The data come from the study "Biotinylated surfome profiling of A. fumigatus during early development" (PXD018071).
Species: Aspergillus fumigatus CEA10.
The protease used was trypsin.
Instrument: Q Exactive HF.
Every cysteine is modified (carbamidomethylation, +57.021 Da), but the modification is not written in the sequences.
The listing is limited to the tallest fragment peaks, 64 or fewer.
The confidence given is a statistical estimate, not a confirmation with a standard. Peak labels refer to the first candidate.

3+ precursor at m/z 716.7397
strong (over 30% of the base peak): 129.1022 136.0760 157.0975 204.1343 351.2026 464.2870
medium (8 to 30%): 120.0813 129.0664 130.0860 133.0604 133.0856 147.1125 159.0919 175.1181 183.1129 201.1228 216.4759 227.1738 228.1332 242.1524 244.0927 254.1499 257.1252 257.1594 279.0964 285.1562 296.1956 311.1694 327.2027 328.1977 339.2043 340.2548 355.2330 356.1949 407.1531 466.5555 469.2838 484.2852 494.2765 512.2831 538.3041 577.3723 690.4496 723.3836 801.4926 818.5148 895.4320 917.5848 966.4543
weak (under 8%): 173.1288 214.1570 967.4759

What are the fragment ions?
147.1125 y(1) | 204.1343 y(2) | 351.2026 y(3) | 464.2870 y(4) | 577.3723 y(5) | 690.4496 y(6) | 818.5148 y(7) | 917.5848 y(8) | 157.0975 b(2) | 228.1332 b(3) | 285.1562 b(4) | 356.1949 b(5) | 512.2831 b(7) | 130.0860 y(1)-NH3 | 801.4926 y(7)-NH3 | 494.2765 b(7)-H2O | 129.1022 a(2) | 257.1594 a(4) | 328.1977 a(5) | 484.2852 a(7) | 129.0664 int. AG | 173.1288 int. LS-CO | 183.1129 int. LS-H2O | 201.1228 int. LS | 214.1570 int. QL-CO | 227.1738 int. LI | 242.1524 int. QL | 244.0927 int. DQ | 257.1252 int. AGAG | 279.0964 int. YD | 355.2330 int. QLI | 407.1531 int. YDQ | 120.0813 F immonium | 136.0760 Y immonium

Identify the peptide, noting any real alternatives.
GVAGAGVLSIYDQVQLILFGK, probability 99%

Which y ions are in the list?
y1, y2, y3, y4, y5, y6, y7 and y8.

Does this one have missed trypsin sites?
Zero.

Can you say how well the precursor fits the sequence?
Calculation gives m/z 716.7403, hence an error of -0.8 ppm.

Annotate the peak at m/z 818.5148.
m/z 818.5148 is identified as y(7), representing the last 7 residues (QLILFGK), charge 1+.